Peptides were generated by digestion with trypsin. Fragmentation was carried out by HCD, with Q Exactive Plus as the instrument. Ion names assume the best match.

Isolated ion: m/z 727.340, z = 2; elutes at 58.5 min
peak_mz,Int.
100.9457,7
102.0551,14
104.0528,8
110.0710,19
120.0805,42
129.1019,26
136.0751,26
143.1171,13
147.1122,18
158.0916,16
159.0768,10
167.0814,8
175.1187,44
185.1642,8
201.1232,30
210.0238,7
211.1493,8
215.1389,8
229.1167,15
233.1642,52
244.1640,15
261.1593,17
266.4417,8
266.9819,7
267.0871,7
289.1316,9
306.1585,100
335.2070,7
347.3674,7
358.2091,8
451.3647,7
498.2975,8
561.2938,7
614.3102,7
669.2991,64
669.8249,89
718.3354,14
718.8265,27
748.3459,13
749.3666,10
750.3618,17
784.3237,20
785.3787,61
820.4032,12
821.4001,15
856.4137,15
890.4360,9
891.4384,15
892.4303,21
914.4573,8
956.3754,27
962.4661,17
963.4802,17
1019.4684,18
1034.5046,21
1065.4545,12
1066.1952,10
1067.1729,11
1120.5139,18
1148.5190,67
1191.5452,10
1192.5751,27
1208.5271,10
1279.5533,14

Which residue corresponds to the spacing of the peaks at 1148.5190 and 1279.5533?
That is a gap of 131.0343, so it matches methionine (M) (residue mass 131.0405).

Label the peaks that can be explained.
175.1187  y1
306.1585  y2
669.2991  y5
784.3237  y6
956.3754  y8
669.8249  y11(2+)
229.1167  b2
498.2975  b4
785.3787  b7
856.4137  b8
1019.4684  b9
1148.5190  b10
1279.5533  b11
158.0916  y1-NH3
289.1316  y2-NH3
1208.5271  y10-NH3
201.1232  a2
718.3354  p-H2O(2+)
718.8265  p-NH3(2+)
102.0551  imm E
104.0528  imm M
136.0751  imm Y

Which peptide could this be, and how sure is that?
#1 DILRGDDAYEMR	0.99

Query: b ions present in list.
b2, b4, b7, b8, b9, b10 and b11.

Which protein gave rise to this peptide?
Trafficking protein particle complex subunit (AXG93_2016s1000, A0A176VXS5), residues 157 to 168.

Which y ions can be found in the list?
y1, y2, y5, y6, y8 and y11.

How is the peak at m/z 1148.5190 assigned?
You are looking at b10 at m/z 1148.5190, which corresponds to the first 10 residues (DILRGDDAYE), charge 1+.